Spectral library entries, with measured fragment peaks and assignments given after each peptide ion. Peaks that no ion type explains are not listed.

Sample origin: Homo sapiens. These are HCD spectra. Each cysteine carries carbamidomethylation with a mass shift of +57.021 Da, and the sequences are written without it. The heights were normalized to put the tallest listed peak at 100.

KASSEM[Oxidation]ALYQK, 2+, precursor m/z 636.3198
101.071, 7 <imm(Q)>
101.108, 8 <a(1)>
129.102, 100 <y(1)-18>
130.087, 17 <y(1)-17>
136.076, 20 <imm(Y)>
147.113, 23 <y(1)>
200.139, 12 <b(2)>
257.160, 10 <y(2)-18>
258.144, 17 <y(2)-17>
275.171, 10 <y(2)>
287.170, 4 <b(3)>
292.128, 9 <internal-YQ>
438.232, 18 <y(3)>
604.319, 40 <p-64^2>
622.356, 3 <y(5)>
627.313, 8 <p-18^2>
627.806, 14 <p-17^2>
721.320, 11 <b(7)>
770.399, 8 <b(8)-64>
834.400, 20 <b(8)>
933.463, 6 <b(9)-64>
985.455, 7 <y(8)>
997.463, 13 <b(9)>
1008.498, 17 <y(9)-64>
1072.500, 19 <y(9)>
1125.508, 7 <b(10)>
1126.501, 7 <y(10)-17>
1143.542, 19 <y(10)>
Estimated confidence: high, 99%

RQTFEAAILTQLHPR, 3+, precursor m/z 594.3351
110.072, 15 <imm(H)>
120.081, 15 <imm(F)>
175.120, 19 <y(1)>
187.145, 22 <internal-LT-28>
215.140, 20 <internal-LT>
272.172, 60 <y(2)>
367.186, 13 <b(6)^2>
376.214, 11 <y(6)^2>
402.706, 18 <b(7)^2>
409.233, 35 <y(3)>
432.758, 11 <y(7)^2>
522.315, 26 <y(4)>
588.331, 11 <p-18^3>
650.375, 28 <y(5)>
662.326, 22 <b(5)>
733.362, 34 <b(6)>
751.424, 95 <y(6)>
804.402, 100 <b(7)>
864.508, 50 <y(7)>
889.492, 17 <a(8)>
917.488, 62 <b(8)>
977.594, 12 <y(8)>
Estimated confidence: high, 99%

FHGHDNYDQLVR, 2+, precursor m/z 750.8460
110.070, 38 <imm(H)>
175.117, 22 <y(1)>
195.085, 20 <internal-HG>
257.135, 14 <a(2)>
285.131, 100 <b(2)>
324.139, 7 <b(3)-18>
342.153, 25 <b(3)>
479.208, 8 <b(4)>
515.322, 47 <y(4)>
580.264, 19 <y(9)^2>
608.780, 19 <y(10)^2>
630.346, 11 <y(5)>
677.308, 30 <y(11)^2>
907.453, 27 <y(7)>
986.355, 11 <b(8)>
1159.536, 27 <y(9)>
1216.553, 67 <y(10)>
Estimated confidence: high, 99%